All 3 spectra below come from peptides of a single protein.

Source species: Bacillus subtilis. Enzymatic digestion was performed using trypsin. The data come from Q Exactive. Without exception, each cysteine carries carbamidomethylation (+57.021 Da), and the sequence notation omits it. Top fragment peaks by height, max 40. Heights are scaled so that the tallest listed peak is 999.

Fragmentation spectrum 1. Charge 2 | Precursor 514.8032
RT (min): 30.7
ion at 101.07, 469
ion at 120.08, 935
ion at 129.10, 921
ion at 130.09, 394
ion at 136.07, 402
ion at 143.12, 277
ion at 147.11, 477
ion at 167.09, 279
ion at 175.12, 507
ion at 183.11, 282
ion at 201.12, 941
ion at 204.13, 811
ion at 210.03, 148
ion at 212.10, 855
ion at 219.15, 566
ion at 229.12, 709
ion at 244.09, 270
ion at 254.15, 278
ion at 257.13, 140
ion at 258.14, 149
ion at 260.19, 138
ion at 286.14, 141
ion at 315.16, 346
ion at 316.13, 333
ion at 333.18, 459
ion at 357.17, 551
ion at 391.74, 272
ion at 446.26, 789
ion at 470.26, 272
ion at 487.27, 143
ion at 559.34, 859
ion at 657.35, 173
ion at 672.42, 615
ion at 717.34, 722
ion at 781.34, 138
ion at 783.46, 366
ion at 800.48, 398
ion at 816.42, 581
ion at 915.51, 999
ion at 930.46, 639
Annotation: imm Q (101.07), y1-H2O (129.10), y1-NH3 (130.09), y1 (147.11), a2 (201.12), y2 (204.13), b2 (229.12), internal DQ (244.09), y3-H2O (315.16), y3 (333.18), b3 (357.17), y7-H2O 2+ (391.74), y4 (446.26), b4 (470.26), y5 (559.34), y6 (672.42), y7-NH3 (783.46), y7 (800.48), y8 (915.51)
ID: IDQLILEGK (confident)

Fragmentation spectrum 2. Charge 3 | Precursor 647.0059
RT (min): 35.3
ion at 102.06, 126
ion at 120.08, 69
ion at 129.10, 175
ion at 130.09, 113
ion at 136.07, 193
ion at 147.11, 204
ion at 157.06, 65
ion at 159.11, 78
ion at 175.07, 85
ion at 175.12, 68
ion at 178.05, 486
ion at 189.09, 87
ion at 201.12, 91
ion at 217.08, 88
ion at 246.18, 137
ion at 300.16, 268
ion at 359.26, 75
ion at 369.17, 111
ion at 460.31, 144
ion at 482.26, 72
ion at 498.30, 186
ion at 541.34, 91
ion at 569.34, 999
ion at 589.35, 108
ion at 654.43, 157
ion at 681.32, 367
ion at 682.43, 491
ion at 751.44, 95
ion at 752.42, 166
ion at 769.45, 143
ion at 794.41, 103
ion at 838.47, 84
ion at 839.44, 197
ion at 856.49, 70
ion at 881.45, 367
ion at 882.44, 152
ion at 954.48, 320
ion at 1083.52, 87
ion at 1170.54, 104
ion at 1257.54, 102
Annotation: imm E (102.06), y1-H2O (129.10), y1-NH3 (130.09), imm Y (136.07), y1 (147.11), internal SS-H2O (157.06), internal SS (175.07), internal SE-CO (189.09), internal IS (201.12), internal SE (217.08), y2 (246.18), y3 (359.26), y4 (460.31), b4 (498.30), a5 (541.34), b5 (569.34), y5 (589.35), b6 (682.43), b7-H2O (751.44), y6 (752.42), b7 (769.45), b8-H2O (838.47), y7 (839.44), b8 (856.49), y8 (954.48), y9 (1083.52), y10 (1170.54)
ID: REIVAISSEDSYETIVK (confident)

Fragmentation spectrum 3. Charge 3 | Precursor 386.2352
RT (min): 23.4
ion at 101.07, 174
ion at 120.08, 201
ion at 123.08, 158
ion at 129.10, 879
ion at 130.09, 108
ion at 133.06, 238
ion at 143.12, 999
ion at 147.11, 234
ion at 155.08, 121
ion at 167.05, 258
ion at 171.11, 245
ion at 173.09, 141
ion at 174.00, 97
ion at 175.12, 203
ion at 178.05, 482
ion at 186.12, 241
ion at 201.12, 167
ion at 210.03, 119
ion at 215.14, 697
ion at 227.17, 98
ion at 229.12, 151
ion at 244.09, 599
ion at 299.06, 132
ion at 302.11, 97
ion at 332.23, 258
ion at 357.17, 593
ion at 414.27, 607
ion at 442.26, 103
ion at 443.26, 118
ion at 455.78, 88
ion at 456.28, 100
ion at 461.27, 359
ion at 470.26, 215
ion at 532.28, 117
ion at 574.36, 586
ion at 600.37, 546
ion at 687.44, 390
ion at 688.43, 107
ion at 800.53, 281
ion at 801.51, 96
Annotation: imm Q (101.07), y1-H2O (129.10), y1-NH3 (130.09), y1 (147.11), a2 (201.12), b2 (229.12), y3 (332.23), b3 (357.17), a4 (442.26), y4-H2O (443.26), y8-H2O 2+ (455.78), y8-NH3 2+ (456.28), y4 (461.27), b4 (470.26), y5 (574.36), y6 (687.44), y7 (800.53)
ID: IDQLILEGKK (confident)

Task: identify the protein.
UPF0053 protein YrkA (yrkA, P54428).

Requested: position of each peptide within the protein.
IDQLILEGK (34-42), IDQLILEGKK (34-43), REIVAISSEDSYETIVK (224-240).

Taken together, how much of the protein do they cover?
The covered part amounts to 27 of 434 residues (6%).